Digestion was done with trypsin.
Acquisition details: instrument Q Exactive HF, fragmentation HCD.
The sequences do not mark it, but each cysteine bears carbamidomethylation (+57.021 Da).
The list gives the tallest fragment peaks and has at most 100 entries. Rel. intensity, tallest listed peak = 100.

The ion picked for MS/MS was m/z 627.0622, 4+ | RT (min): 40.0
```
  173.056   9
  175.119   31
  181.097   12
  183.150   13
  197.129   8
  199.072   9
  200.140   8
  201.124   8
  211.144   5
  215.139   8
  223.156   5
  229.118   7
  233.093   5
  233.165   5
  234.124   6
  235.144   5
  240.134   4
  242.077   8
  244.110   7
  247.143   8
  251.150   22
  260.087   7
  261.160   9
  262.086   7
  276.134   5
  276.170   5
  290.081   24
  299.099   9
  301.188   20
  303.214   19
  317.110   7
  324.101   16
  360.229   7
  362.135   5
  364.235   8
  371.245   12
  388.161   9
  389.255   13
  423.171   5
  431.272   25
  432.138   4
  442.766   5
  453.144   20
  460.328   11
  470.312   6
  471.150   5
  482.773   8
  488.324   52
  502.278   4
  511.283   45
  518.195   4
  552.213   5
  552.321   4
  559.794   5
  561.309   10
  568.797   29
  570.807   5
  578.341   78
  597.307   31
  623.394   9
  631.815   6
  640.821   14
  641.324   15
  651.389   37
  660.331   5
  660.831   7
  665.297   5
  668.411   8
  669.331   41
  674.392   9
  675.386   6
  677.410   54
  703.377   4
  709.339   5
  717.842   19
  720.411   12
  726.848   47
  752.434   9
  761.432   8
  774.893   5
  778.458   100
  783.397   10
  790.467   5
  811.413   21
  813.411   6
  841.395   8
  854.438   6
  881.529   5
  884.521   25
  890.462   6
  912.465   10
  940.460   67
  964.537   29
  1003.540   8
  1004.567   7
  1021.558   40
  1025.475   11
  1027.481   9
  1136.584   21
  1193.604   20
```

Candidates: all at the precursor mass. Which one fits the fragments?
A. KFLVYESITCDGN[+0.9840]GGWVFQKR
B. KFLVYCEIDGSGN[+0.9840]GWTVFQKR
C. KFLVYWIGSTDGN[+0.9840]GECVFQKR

B: KFLVYCEIDGSGN[+0.9840]GWTVFQKR.

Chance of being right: 99%
Peak identities: 175.119 y1+, 303.214 y2+, 431.272 y3+, 578.341 y4+, 677.410 y5+, 778.458 y6+, 964.537 y7+, 482.773 y7++, 1021.558 y8+, 511.283 y8++, 1136.584 y9+, 568.797 y9++, 1193.604 y10+, 597.307 y10++, 640.821 y11++, 669.331 y12++, 726.848 y13++, 783.397 y14++, 276.170 b2+, 389.255 b3+, 488.324 b4+, 651.389 b5+, 811.413 b6+, 940.460 b7+, 761.432 y6-NH3+, 1003.540 y8-H2O+, 502.278 y8-H2O++, 559.794 y9-H2O++, 631.815 y11-H2O++, 660.331 y12-H2O++, 717.842 y13-H2O++, 371.245 b3-H2O+, 470.312 b4-H2O+, 460.328 a4+, 623.394 a5+, 912.465 a7+, 173.056 internal DG, 201.124 internal TV, 229.118 internal ID, 233.165 internal FL-CO, 242.077 internal DGS-H2O, 244.110 internal GW, 247.143 internal VF, 260.087 internal DGS, 261.160 internal FL, 262.086 internal CE-CO, 276.134 internal FQ, 290.081 internal CE, 317.110 internal DGSG, 324.101 internal YC, 360.229 internal FLV, 423.171 internal VYC, 453.144 internal YCE, 518.195 internal CEID, 552.213 internal VYCE, 641.324 y11++ iso1, 660.831 y12-H2O++ iso1